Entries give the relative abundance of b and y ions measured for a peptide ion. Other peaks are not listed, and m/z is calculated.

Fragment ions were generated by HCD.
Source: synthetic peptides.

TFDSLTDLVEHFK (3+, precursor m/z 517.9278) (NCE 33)
mz:147.113; rel:140; assignment:y1
mz:249.123; rel:410; assignment:b2
mz:294.181; rel:280; assignment:y2
mz:364.150; rel:150; assignment:b3
mz:386.721; rel:100; assignment:y6 2+
mz:431.240; rel:430; assignment:y3
mz:444.235; rel:50; assignment:y7 2+
mz:451.182; rel:110; assignment:b4
mz:494.759; rel:220; assignment:y8 2+
mz:551.301; rel:240; assignment:y9 2+
mz:560.283; rel:590; assignment:y4
mz:564.266; rel:50; assignment:b5
mz:594.817; rel:330; assignment:y10 2+
mz:652.330; rel:590; assignment:y11 2+
mz:659.351; rel:760; assignment:y5
mz:725.864; rel:160; assignment:y12 2+
mz:772.435; rel:440; assignment:y6
mz:780.341; rel:90; assignment:b7
mz:887.462; rel:780; assignment:y7
mz:988.510; rel:1000; assignment:y8
mz:1101.594; rel:130; assignment:y9
mz:1188.626; rel:50; assignment:y10

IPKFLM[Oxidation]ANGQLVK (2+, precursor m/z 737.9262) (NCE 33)
mz:147.113; rel:590; assignment:y1
mz:211.144; rel:170; assignment:b2
mz:246.181; rel:360; assignment:y2
mz:339.239; rel:200; assignment:b3
mz:359.265; rel:130; assignment:y3
mz:486.307; rel:310; assignment:b4
mz:487.324; rel:90; assignment:y4
mz:494.768; rel:40; assignment:b9 2+
mz:544.345; rel:70; assignment:y5
mz:558.797; rel:100; assignment:b10 2+
mz:632.858; rel:250; assignment:y11 2+
mz:658.388; rel:120; assignment:y6
mz:681.384; rel:1000; assignment:y12 2+
mz:729.425; rel:260; assignment:y7
mz:876.461; rel:210; assignment:y8
mz:989.545; rel:280; assignment:y9
mz:1116.587; rel:190; assignment:b10
mz:1136.613; rel:290; assignment:y10
mz:1229.671; rel:60; assignment:b11
mz:1264.708; rel:150; assignment:y11

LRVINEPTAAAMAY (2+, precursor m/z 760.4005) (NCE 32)
mz:182.081; rel:580; assignment:y1
mz:253.118; rel:530; assignment:y2
mz:270.192; rel:50; assignment:b2
mz:369.261; rel:20; assignment:b3
mz:384.159; rel:90; assignment:y3
mz:411.745; rel:60; assignment:b7 2+
mz:455.196; rel:20; assignment:y4
mz:462.269; rel:180; assignment:b8 2+
mz:482.345; rel:90; assignment:b4
mz:497.788; rel:520; assignment:b9 2+
mz:533.306; rel:920; assignment:b10 2+
mz:568.825; rel:420; assignment:b11 2+
mz:596.388; rel:120; assignment:b5
mz:634.345; rel:40; assignment:b12 2+
mz:669.864; rel:30; assignment:b13 2+
mz:725.430; rel:410; assignment:b6
mz:795.371; rel:20; assignment:y8
mz:822.483; rel:30; assignment:b7
mz:923.531; rel:130; assignment:b8
mz:994.568; rel:230; assignment:b9
mz:1065.605; rel:370; assignment:b10
mz:1136.642; rel:1000; assignment:b11
mz:1267.683; rel:290; assignment:b12
mz:1338.720; rel:70; assignment:b13